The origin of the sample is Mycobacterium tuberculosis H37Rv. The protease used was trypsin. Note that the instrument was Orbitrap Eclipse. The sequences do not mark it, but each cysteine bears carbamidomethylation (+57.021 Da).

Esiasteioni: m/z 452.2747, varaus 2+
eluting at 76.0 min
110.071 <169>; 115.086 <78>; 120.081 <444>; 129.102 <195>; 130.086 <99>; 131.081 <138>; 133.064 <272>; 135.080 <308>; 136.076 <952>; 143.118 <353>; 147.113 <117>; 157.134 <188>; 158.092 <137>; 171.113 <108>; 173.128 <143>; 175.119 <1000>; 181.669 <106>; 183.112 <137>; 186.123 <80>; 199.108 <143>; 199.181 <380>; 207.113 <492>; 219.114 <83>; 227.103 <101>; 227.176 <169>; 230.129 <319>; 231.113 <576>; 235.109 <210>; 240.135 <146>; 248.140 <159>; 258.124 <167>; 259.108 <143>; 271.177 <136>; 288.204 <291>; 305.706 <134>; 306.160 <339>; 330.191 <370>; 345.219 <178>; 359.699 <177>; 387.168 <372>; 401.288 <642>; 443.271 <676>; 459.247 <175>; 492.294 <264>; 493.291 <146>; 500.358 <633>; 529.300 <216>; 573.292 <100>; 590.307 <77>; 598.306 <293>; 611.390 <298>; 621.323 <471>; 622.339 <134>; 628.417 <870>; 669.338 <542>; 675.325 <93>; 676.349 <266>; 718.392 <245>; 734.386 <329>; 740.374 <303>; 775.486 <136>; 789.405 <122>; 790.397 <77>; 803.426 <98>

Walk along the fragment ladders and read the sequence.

Neutral precursor mass: 902.535 Da, from m/z 452.2747 at charge 2+.

The y ions, taken from the C-terminus, build up from water plus a proton (19.018):
y1 175.119: +156.101 = R
y2 288.204: +113.085 = L/I
y3 401.288: +113.084 = L/I
y4 500.358: +99.070 = V
y5 628.417: +128.059 = Q
y6 775.486: +147.069 = F
What is left from the last y ion to MH+: 128.06 = Q

QFQVLLR is the matched peptide, and its calculated mass is 902.534 Da. Telling L from I takes more than these masses.

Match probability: 0.99
Peak annotations: {"120.08": "immonium F", "158.09": "y1-NH3+", "175.12": "y1+", "248.14": "a2+", "258.12": "b2-H2O+", "259.11": "b2-NH3+", "271.18": "y2-NH3+", "288.20": "y2+", "387.17": "b3-NH3+", "401.29": "y3+", "443.27": "parent-H2O++", "500.36": "y4+", "611.39": "y5-NH3+", "628.42": "y5+", "775.49": "y6+"}